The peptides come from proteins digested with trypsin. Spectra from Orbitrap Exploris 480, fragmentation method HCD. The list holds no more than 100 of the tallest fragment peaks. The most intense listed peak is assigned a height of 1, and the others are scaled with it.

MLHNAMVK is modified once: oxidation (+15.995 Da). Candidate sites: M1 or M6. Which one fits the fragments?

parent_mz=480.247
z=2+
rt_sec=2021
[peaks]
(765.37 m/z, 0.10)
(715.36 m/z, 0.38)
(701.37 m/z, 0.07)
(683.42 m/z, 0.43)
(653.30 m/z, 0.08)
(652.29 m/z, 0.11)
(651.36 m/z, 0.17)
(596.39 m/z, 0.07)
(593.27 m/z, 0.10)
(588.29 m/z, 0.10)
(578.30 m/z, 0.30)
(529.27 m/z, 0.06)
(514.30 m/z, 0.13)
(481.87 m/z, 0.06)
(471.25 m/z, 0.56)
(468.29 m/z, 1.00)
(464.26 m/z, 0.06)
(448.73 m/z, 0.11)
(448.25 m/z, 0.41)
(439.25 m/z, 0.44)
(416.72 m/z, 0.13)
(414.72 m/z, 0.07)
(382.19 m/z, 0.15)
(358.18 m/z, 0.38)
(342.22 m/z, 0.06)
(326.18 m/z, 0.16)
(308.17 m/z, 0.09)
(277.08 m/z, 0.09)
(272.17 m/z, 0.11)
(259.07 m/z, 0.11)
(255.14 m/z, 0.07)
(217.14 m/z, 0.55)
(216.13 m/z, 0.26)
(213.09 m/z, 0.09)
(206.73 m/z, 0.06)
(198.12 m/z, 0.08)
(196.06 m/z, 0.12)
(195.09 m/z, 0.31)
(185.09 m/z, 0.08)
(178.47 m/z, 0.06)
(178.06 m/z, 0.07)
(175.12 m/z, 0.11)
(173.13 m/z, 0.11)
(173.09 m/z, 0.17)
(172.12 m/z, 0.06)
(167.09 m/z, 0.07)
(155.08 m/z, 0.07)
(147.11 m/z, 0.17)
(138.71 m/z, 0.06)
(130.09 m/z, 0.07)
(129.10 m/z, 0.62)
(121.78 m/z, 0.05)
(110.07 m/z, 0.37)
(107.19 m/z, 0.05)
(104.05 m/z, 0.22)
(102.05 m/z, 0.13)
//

Take y6^2 at 358.18, y5 at 578.30 and y6 at 715.36: this evidence fits M6 and not M1. It sits on M6: MLHNAM[+15.9949]VK.

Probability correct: 90%
Peak labels: 104.05 (immonium M), 110.07 (immonium H), 129.10 (y1-H2O), 130.09 (y1-NH3), 147.11 (y1), 217.14 (a2), 326.18 (y6-CH4SO^2), 358.18 (y6^2), 382.19 (b3), 414.72 (y7^2), 514.30 (y5-CH4SO), 578.30 (y5), 651.36 (y6-CH4SO), 715.36 (y6)